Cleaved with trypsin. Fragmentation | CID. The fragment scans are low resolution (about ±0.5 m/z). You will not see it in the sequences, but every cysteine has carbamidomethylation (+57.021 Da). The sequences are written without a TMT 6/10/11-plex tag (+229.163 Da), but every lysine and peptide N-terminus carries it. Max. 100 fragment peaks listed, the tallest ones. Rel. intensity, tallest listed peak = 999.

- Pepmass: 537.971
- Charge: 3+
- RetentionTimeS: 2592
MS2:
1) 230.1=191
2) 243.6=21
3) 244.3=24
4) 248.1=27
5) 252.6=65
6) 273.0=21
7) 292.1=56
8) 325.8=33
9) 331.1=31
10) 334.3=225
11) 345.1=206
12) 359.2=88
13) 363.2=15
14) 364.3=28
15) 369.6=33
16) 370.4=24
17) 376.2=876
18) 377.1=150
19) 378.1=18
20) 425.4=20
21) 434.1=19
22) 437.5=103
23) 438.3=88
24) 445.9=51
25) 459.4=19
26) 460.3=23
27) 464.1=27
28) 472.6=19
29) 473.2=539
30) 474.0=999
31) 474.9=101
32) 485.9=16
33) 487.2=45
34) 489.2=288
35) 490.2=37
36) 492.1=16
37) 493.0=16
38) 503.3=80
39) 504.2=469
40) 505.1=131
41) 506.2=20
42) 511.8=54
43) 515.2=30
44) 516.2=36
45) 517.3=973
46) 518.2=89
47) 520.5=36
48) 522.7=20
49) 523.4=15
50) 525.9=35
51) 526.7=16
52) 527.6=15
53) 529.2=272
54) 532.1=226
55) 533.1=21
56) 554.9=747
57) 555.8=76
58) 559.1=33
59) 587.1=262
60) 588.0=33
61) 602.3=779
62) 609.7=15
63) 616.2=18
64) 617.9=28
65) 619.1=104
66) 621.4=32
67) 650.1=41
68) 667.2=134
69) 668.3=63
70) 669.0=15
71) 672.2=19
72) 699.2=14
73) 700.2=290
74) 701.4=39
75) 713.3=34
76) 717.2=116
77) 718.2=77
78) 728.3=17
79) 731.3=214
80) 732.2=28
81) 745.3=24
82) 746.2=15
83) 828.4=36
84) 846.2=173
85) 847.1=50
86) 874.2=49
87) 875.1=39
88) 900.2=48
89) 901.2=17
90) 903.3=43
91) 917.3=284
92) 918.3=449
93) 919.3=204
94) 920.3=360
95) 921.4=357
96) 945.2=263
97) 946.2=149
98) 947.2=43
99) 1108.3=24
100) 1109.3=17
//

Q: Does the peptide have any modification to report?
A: Modifications to report: none.

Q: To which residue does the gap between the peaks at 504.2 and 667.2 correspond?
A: Spacing 163.0 -> tyrosine (Y), residue mass 163.1.

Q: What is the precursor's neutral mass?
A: Neutral mass = 3 × (m/z − 1.00728) = 1610.891 Da.

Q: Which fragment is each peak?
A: 376.2 (y(1)), 504.2 (y(2)), 667.2 (y(3)), 334.3 (y(3)(2+)), 515.2 (b(3)), 745.3 (b(5)), 437.5 (b(6)(2+)), 945.2 (b(7)), 473.2 (b(7)(2+)), 554.9 (b(8)(2+)), 619.1 (b(9)(2+)), 359.2 (y(1)-17), 273.0 (a(1)), 532.1 (p-18(3+)), 377.1 (y(1) 13C), 505.1 (y(2) 13C), 668.3 (y(3) 13C), 746.2 (b(5) 13C), 946.2 (b(7) 13C)

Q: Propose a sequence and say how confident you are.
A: ATITEEAYQK
Posterior probability: 99%